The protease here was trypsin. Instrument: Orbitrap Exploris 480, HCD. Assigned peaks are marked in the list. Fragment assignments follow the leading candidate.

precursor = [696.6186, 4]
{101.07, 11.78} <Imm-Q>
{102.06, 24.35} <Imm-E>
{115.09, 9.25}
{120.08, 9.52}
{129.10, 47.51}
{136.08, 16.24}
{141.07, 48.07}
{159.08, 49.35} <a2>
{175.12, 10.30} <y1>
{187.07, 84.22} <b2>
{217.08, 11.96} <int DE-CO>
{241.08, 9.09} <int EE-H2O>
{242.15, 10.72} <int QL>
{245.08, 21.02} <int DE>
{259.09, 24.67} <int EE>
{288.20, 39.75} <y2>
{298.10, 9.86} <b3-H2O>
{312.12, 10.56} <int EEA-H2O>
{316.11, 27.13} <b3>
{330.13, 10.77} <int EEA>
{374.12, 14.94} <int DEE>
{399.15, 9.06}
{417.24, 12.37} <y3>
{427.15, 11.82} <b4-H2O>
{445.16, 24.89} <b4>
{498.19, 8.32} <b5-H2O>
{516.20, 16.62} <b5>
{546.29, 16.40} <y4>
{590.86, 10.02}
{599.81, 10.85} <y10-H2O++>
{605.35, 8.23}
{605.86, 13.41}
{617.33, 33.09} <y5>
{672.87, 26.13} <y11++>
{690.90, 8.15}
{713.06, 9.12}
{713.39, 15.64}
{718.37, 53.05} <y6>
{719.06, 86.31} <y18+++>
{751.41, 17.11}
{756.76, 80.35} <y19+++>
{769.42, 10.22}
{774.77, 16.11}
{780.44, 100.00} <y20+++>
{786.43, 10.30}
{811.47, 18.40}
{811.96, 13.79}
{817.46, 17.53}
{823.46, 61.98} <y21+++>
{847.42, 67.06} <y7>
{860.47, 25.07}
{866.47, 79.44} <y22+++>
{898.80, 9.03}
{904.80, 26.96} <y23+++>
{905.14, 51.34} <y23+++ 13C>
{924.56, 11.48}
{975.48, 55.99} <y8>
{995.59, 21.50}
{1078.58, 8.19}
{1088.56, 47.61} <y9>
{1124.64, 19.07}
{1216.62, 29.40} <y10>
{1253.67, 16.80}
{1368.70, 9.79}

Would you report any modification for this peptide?
Modifications to report: none.

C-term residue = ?
Arginine (R).

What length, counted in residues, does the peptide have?
Its length is 24 residues.

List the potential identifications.
ADEEAIAERLDLIKQLQETAEEIR, almost certain

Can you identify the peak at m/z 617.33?
Identity of m/z 617.33: y5 - the last 5 residues (AEEIR), charge 1+.

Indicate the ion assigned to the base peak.
That's y20+++ at m/z 780.44, in other words the last 20 residues (AIAERLDLIKQLQETAEEIR), charge 3+.

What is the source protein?
histidine kinase (Celly_2659, F0R9Y1, Cellulophaga lytica), residues 486 to 509.

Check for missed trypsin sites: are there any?
2, C-terminal to R9 and K14.